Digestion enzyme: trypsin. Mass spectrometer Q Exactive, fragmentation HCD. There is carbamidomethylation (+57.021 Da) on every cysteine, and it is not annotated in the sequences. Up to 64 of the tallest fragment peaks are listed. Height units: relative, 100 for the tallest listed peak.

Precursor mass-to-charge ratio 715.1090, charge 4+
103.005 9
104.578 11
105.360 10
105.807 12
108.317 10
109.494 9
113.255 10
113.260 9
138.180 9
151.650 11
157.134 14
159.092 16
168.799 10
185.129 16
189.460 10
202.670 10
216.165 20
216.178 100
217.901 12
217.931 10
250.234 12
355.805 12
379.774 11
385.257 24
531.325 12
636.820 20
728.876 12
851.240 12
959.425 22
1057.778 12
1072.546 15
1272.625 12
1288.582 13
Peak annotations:
m/z 385.257: y3+ +PIR
m/z 1072.546: y9+
m/z 1272.625: y11+ +AE
m/z 636.820: y11++
m/z 728.876: y13++ +AL
m/z 185.129: b2+ +IA
m/z 959.425: b8+
m/z 1288.582: b11+ +LES
m/z 157.134: a2+
m/z 159.092: imm(W)
Best candidate: IADRMEENLESIALAESWDNGKPIR
How sure: high
Not ruled out: none found
PTMs: none
Precursor mass error: -0.2 ppm
Share of listed intensity explained: 32%
Order taken from the database: I1-A2, D3-N8, L9-S11, A13-L14, A15-E16, S17-K22, P23-R25